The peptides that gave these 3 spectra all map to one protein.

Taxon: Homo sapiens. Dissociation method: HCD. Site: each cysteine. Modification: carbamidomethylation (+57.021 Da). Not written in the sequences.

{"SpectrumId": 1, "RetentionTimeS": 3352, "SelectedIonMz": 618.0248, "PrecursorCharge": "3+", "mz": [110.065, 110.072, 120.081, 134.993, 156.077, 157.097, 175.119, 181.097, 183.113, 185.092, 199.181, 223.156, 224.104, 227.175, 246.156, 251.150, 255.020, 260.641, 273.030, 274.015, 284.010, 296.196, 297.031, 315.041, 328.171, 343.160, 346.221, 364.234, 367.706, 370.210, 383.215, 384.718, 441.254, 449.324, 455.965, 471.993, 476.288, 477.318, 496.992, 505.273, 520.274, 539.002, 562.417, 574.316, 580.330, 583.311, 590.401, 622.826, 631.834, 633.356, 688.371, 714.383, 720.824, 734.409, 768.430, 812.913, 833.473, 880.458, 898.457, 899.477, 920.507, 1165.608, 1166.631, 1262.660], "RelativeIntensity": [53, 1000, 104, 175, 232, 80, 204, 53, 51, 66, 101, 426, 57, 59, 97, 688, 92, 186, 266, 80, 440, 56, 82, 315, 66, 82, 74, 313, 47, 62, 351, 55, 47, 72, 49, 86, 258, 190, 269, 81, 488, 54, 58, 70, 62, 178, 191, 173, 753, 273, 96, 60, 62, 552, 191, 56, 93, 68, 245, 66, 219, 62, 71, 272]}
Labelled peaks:
| m/z | ion |
|---|---|
| 175.119 | y1+ |
| 246.156 | y2+ |
| 383.215 | y3+ |
| 520.274 | y4+ |
| 260.641 | y4++ |
| 633.356 | y5+ |
| 734.409 | y6+ |
| 367.706 | y6++ |
| 833.473 | y7+ |
| 920.507 | y8+ |
| 1165.608 | y11+ |
| 583.311 | y11++ |
| 1262.660 | y12+ |
| 631.834 | y12++ |
| 688.371 | y13++ |
| 580.330 | y16+++ |
| 227.175 | b2+ |
| 477.318 | b4+ |
| 590.401 | b5+ |
| 622.826 | y12-H2O++ |
| 199.181 | a2+ |
| 449.324 | a4+ |
| 157.097 | int. PS-CO |
| 185.092 | int. PS |
| 223.156 | int. LH-CO |
| 251.150 | int. LH |
| 343.160 | int. PSGT |
| 364.234 | int. LLH |
| 110.072 | immonium H |
Top candidate: LLLHLPSGTSVTLHHAR, 98%

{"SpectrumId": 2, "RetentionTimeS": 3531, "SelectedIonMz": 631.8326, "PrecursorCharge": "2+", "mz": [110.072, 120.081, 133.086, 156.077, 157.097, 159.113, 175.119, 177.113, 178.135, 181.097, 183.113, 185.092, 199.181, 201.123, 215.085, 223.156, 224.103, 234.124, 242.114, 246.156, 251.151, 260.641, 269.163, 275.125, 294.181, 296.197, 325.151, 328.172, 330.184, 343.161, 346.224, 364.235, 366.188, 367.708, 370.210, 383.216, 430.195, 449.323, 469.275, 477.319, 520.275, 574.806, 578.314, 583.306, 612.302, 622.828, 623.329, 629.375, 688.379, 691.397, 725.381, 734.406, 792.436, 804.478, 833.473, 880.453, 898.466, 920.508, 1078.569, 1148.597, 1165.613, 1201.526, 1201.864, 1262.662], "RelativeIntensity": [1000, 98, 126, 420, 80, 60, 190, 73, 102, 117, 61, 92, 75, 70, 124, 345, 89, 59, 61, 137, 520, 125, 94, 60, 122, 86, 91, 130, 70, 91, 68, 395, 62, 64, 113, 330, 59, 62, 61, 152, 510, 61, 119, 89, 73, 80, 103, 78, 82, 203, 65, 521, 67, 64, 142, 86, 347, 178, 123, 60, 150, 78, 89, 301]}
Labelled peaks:
| m/z | ion |
|---|---|
| 175.119 | y1+ |
| 246.156 | y2+ |
| 383.216 | y3+ |
| 520.275 | y4+ |
| 734.406 | y6+ |
| 367.708 | y6++ |
| 833.473 | y7+ |
| 920.508 | y8+ |
| 1078.569 | y10+ |
| 1165.613 | y11+ |
| 583.306 | y11++ |
| 185.092 | b2+ |
| 242.114 | b3+ |
| 343.161 | b4+ |
| 430.195 | b5+ |
| 880.453 | b9+ |
| 366.188 | y3-NH3+ |
| 224.103 | b3-H2O+ |
| 325.151 | b4-H2O+ |
| 612.302 | b7-H2O+ |
| 725.381 | b8-H2O+ |
| 157.097 | a2+ |
| 622.828 | precursor-H2O++ |
| 1262.662 | precursor+ |
| 183.113 | int. VT-H2O |
| 201.123 | int. VT |
| 223.156 | int. LH-CO |
| 251.151 | int. LH |
| 275.125 | int. HH |
| 110.072 | immonium H |
| 623.329 | precursor-H2O++ M+1 |
Top candidate: PSGTSVTLHHAR, 99%

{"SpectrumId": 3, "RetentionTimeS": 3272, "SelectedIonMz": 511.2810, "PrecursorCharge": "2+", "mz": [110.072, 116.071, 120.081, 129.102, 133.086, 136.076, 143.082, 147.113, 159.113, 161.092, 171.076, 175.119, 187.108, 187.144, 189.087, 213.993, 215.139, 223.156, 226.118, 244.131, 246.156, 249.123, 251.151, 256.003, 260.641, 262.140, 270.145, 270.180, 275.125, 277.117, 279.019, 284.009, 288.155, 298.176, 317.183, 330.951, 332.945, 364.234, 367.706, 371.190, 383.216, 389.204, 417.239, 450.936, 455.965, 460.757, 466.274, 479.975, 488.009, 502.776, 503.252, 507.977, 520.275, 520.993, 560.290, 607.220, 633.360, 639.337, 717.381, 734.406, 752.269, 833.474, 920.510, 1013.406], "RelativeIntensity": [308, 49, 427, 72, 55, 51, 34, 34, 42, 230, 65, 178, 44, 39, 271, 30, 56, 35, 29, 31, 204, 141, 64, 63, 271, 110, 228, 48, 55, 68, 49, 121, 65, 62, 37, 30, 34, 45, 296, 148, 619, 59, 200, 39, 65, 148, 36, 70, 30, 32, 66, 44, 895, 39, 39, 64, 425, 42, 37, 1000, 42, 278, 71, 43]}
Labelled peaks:
| m/z | ion |
|---|---|
| 175.119 | y1+ |
| 246.156 | y2+ |
| 383.216 | y3+ |
| 520.275 | y4+ |
| 260.641 | y4++ |
| 633.360 | y5+ |
| 317.183 | y5++ |
| 734.406 | y6+ |
| 367.706 | y6++ |
| 833.474 | y7+ |
| 417.239 | y7++ |
| 920.510 | y8+ |
| 460.757 | y8++ |
| 189.087 | b2+ |
| 288.155 | b3+ |
| 389.204 | b4+ |
| 503.252 | y4-NH3+ |
| 717.381 | y6-NH3+ |
| 171.076 | b2-H2O+ |
| 270.145 | b3-H2O+ |
| 371.190 | b4-H2O+ |
| 161.092 | a2+ |
| 159.113 | int. SV-CO |
| 187.108 | int. SV |
| 187.144 | int. TL-CO |
| 215.139 | int. TL |
| 223.156 | int. LH-CO |
| 251.151 | int. LH |
| 275.125 | int. HH |
| 110.072 | immonium H |
Top candidate: TSVTLHHAR, 99%

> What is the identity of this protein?
Surfactant-associated protein 2 (SFTA2, Q6UW10).

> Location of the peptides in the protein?
LLLHLPSGTSVTLHHAR (53-69), PSGTSVTLHHAR (58-69), TSVTLHHAR (61-69).

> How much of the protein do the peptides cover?
17/78 residues (22%).